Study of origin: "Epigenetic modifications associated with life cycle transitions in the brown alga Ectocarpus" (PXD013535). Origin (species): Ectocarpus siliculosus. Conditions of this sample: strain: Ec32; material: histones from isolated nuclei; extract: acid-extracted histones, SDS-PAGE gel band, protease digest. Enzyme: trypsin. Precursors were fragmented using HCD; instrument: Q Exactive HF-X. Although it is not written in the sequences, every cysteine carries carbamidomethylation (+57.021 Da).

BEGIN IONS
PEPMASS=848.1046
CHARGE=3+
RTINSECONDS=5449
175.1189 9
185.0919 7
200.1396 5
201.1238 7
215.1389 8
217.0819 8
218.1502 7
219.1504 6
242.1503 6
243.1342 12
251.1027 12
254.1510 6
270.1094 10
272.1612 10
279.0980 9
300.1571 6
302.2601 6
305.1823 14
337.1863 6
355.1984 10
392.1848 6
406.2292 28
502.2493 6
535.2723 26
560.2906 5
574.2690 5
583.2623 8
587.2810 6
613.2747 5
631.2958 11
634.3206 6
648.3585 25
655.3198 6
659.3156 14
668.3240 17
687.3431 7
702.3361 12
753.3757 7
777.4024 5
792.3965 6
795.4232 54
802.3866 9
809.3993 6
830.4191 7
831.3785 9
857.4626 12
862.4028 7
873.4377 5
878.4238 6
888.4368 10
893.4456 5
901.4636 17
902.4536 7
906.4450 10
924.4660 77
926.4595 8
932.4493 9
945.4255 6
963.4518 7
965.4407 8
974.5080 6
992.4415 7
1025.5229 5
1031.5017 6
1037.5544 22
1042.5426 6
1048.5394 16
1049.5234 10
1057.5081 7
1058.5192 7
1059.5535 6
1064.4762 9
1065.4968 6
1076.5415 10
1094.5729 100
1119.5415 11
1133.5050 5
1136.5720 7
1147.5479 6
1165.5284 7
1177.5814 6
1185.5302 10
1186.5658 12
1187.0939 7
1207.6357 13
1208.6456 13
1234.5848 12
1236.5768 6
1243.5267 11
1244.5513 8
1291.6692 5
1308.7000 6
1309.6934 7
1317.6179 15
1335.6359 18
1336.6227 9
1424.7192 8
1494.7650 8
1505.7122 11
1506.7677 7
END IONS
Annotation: 218.1502 is y2 +AK, 305.1823 is y3 +S, 406.2292 is y4 +T, 535.2723 is y5 +E, 648.3585 is y6 +L, 795.4232 is y7 +F, 924.4660 is y8 +E, 1037.5544 is y9 +I, 1094.5729 is y10 +G, 1207.6357 is y11 +L, 1308.7000 is y12 +T, 1494.7650 is y14 +AD, 272.1612 is b3 +AVT, 502.2493 is b5 +TE, 631.2958 is b6 +E, 702.3361 is b7 +A, 830.4191 is b8 +K, 901.4636 is b9 +A, 1048.5394 is b10 +F, 560.2906 is b11(2+) +A, 1234.5848 is b12 +D, 1335.6359 is b13 +T, 668.3240 is b13(2+), 753.3757 is b15(2+) +LG, 200.1396 is y2-H2O, 201.1238 is y2-NH3, 777.4024 is y7-H2O, 906.4450 is y8-H2O, 1291.6692 is y12-NH3, 1177.5814 is y22-H2O(2+), 254.1510 is b3-H2O, 355.1984 is b4-H2O, 613.2747 is b6-H2O, 1031.5017 is b10-NH3, 1317.6179 is b13-H2O, 659.3156 is b13-H2O(2+), 215.1389 is internal TL, 217.0819 is internal DT, 243.1342 is internal IE, 300.1571 is internal GIE, 1208.6456 is y11+i, 1309.6934 is y12+i
Proposed peptide: AVTTEEAKAFADTLGIEFLETSAK
Reliability: 99%
Also possible: -
Mods: none | Elemental formula: C113H180N26O40 | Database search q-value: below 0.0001 | Species: Ectocarpus siliculosus | Precursor neutral mass: 2541.292 Da | Stretches of unproven order: A1-T3, T4-E5, A23-K24